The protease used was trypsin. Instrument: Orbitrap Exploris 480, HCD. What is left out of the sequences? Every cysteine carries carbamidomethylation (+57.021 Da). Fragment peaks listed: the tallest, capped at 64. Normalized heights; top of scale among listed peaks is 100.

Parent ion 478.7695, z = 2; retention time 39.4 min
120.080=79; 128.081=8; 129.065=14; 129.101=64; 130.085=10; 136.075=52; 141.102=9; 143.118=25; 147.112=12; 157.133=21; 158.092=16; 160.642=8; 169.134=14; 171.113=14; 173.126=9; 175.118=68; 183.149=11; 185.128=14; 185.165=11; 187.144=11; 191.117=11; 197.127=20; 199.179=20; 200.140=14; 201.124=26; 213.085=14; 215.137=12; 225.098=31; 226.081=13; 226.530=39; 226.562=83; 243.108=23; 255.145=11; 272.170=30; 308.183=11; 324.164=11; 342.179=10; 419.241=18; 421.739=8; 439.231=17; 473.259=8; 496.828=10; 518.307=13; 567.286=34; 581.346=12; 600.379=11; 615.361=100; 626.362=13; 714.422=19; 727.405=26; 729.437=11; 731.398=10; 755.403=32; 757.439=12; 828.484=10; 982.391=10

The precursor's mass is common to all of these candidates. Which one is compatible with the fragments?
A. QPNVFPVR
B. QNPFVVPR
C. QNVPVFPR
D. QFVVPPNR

The answer is C.

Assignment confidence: high, 99%
Peaks accounted for:
y1: 175.118
y2: 272.170
y3: 419.241
y4: 518.307
y5: 615.361
y5²⁺: 308.183
y6: 714.422
y7: 828.484
b2: 243.108
b3: 342.179
b4: 439.231
y1-NH3: 158.092
y2-NH3: 255.145
b2-H2O: 225.098
b2-NH3: 226.081
b3-H2O: 324.164
Imm-F: 120.080